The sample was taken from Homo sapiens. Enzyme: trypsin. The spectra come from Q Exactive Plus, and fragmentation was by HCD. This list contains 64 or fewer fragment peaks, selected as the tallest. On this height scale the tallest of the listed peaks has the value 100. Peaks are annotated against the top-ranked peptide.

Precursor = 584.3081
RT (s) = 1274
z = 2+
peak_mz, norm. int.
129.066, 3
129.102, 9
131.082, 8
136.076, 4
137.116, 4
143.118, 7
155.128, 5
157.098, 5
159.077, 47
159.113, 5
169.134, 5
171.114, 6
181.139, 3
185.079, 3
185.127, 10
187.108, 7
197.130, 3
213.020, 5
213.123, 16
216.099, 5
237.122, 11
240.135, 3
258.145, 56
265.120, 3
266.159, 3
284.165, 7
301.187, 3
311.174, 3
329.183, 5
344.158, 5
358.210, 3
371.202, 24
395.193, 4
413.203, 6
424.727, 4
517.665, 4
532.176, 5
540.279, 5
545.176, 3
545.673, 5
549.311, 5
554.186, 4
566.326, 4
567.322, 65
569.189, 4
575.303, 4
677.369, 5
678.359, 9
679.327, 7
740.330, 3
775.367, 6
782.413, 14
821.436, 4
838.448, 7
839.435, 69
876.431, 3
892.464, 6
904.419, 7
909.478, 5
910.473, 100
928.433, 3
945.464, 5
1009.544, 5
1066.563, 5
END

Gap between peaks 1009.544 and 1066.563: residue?
The step is 57.019; glycine (G) has residue mass 57.021 and matches it.

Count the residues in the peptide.
The peptide has 12 residues.

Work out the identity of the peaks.
AG internal	129.066
GV-CO internal	129.102
a2	131.082
y1-H2O	137.116
VA-CO internal	143.118
y1	155.128
GV internal	157.098
b2	159.077
VS-CO internal	159.113
PV-CO internal	169.134
VA internal	171.114
VS internal	187.108
PV internal	197.130
SQ internal	216.099
b3-H2O	240.135
b3	258.145
y2-H2O	266.159
a4	301.187
b4-H2O	311.174
b4	329.183
AGSQ internal	344.158
y3	371.202
PVSE internal	413.203
y5-H2O	549.311
y5	567.322
precursor-H2O++	575.303
y6-H2O	677.369
y6-NH3	678.359
y7	782.413
y8	839.435
y9-H2O	892.464
y9	910.473
y10	1009.544
y11	1066.563

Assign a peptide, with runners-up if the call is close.
TGVAGSQPVSEK[Label:13C(6)15N(2)]
Reliability: 99%

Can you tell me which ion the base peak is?
Identity of m/z 910.473: y9 - the last 9 residues (AGSQPVSEK), charge 1+.